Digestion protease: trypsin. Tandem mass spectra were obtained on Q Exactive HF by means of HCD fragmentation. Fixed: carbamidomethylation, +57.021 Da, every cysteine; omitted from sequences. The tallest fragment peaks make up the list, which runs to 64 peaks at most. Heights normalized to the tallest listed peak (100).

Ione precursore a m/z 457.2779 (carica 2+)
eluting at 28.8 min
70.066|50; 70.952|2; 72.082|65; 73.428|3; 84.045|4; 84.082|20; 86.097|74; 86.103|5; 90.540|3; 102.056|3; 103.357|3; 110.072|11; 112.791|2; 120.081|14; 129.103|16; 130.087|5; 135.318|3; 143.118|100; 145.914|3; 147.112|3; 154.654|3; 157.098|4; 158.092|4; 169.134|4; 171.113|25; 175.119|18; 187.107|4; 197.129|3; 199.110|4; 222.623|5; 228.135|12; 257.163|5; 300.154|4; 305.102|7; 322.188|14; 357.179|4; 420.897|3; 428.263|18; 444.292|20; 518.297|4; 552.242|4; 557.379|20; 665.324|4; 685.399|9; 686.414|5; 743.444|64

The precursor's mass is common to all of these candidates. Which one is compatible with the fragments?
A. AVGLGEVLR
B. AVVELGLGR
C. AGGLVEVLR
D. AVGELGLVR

Answer: D, AVGELGLVR. Ion matches (b and y): 5 for A, 3 for B, 1 for C and 7 for D.

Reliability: very high, 99%
Interpreted peaks:
175.12  y1
444.29  y4
557.38  y5
743.44  y7
171.11  b2
228.14  b3
357.18  b4
158.09  y1-NH3
257.16  y2-NH3
143.12  a2
129.10  int. VG-CO
157.10  int. VG
300.15  int. GEL
72.08  immonium V
84.05  immonium E-H2O
86.10  immonium L/I
102.06  immonium E